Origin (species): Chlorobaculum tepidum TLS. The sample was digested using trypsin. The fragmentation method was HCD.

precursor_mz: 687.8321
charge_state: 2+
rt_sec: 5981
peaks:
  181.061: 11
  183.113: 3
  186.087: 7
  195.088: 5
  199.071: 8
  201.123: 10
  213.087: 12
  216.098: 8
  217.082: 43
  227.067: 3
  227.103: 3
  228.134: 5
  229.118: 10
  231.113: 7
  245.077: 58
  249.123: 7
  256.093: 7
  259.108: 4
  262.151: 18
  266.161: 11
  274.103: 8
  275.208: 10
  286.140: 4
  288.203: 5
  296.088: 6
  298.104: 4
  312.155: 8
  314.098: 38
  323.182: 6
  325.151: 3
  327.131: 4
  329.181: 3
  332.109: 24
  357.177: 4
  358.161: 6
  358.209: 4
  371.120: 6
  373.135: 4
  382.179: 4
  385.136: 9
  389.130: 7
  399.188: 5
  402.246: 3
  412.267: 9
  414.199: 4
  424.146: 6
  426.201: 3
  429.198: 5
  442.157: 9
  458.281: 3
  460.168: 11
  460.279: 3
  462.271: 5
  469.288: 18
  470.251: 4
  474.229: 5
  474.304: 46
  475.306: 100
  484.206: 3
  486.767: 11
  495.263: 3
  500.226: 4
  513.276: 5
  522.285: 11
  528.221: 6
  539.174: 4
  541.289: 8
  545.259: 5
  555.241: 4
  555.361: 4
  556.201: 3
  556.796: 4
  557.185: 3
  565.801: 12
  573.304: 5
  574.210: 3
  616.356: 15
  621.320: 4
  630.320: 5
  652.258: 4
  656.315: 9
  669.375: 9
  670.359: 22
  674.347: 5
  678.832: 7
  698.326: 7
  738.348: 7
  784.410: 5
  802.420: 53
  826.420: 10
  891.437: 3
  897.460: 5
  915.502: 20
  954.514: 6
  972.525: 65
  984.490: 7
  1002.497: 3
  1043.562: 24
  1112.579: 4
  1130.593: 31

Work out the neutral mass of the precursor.
The m/z less the proton mass (1.00728), all multiplied by 2, is 1373.650 Da.

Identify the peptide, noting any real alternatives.
DESAGIDAFGHKK - 0.90

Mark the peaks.
195.088 GH internal
201.123 ID-CO internal
216.098 SAG internal
217.082 a2
227.067 b2-H2O
229.118 ID internal
245.077 b2
266.161 HK internal
275.208 y2
286.140 GID internal
314.098 b3-H2O
323.182 GHK internal
329.181 SAGI internal
332.109 b3
357.177 AGID internal
385.136 b4-H2O
412.267 y3
442.157 b5-H2O
460.168 b5
469.288 y4
470.251 FGHK internal
486.767 y9++
513.276 y10-H2O++
522.285 y10++
555.241 b6-H2O
556.796 y11-H2O++
565.801 y11++
616.356 y5
621.320 y12-H2O++
630.320 y12++
678.832 parent-H2O++
784.410 y7-H2O
802.420 y7
915.502 y8
954.514 y9-H2O
972.525 y9
1043.562 y10
1112.579 y11-H2O
1130.593 y11

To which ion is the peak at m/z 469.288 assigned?
The ion y4 accounts for m/z 469.288: the last 4 residues (GHKK), charge 1+.

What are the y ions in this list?
y2, y3, y4, y5, y7, y8, y9, y10, y11 and y12.

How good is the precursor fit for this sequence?
Theory gives m/z 687.8360; the error is then -5.7 ppm.